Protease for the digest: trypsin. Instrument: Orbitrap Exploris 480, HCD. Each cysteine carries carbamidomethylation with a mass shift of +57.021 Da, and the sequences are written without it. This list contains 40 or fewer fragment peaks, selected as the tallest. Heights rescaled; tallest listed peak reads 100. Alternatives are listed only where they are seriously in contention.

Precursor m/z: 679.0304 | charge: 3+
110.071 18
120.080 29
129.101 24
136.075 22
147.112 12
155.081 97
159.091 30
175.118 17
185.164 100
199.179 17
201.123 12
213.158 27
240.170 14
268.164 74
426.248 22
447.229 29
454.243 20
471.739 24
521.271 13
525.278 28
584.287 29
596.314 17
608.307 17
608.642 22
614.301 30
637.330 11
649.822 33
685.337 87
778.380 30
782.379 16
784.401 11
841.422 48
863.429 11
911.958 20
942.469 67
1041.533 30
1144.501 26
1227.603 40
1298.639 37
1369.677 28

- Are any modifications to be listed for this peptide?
  No, there is none to report.

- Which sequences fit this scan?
  VIPGLWAAGEVTGVTHGTNR
P(correct): 99%

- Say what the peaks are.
  110.071: imm H, 155.081: internal PG, 159.091: imm W, 175.118: y1, 185.164: a2, 201.123: internal VT, 213.158: b2, 268.164: internal IPG, 447.229: y4, 454.243: internal PGLW, 471.739: y9(2+), 521.271: y10(2+), 525.278: internal PGLWA, 584.287: y5, 596.314: internal PGLWAA, 608.307: y18(3+), 608.642: y18(3+) iso1, 614.301: y12(2+), 649.822: y13(2+), 685.337: y6, 778.380: y15(2+), 784.401: y7, 841.422: y8, 863.429: y17(2+), 911.958: y18(2+), 942.469: y9, 1041.533: y10, 1227.603: y12, 1298.639: y13, 1369.677: y14